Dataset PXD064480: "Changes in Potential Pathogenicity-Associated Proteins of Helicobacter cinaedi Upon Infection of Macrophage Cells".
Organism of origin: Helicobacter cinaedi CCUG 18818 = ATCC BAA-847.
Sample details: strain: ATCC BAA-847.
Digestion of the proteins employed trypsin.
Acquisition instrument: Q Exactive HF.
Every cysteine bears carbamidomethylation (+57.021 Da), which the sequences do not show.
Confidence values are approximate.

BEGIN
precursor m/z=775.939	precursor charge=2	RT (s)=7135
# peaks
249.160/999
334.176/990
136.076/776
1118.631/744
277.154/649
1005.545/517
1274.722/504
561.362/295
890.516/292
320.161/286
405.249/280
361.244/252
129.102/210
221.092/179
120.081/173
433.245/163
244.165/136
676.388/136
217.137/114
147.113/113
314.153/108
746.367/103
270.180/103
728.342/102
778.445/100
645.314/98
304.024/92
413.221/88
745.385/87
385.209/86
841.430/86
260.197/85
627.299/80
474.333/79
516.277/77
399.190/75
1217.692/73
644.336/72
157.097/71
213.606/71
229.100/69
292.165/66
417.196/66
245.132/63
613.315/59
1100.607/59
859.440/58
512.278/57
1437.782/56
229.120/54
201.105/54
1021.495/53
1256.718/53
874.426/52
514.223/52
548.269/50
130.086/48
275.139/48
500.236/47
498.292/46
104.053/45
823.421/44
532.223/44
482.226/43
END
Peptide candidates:
1. IYGVLDITDSLTLK: high, 99%
PTMs: none | Calculated mass: 1549.8603 Da | Matched intensity: 76% | Cleavages seen: 12 of 13 | Observed mass: 1549.863 Da | Stretches of unproven order: I7-T8
Peak identities:
- 249.160: a2
- 334.176: b3
- 136.076: imm Y
- 1118.631: y10
- 277.154: b2
- 1005.545: y9
- 1274.722: y12
- 561.362: y5
- 890.516: y8
- 320.161: internal-YGV
- 405.249: a4
- 361.244: y3
- 129.102: y1-H2O
- 221.092: internal-YG
- 433.245: b4
- 676.388: y6
- 147.113: y1
- 270.180: internal-GVL
- 385.209: internal-GVLD
- 260.197: y2
- 474.333: y4
- 1217.692: y11
- 157.097: internal-GV
- 417.196: internal-ITDS
- 1100.607: y10-H2O
- 1437.782: y13
- 229.120: internal-LD
- 1256.718: y12-H2O
- 130.086: y1-NH3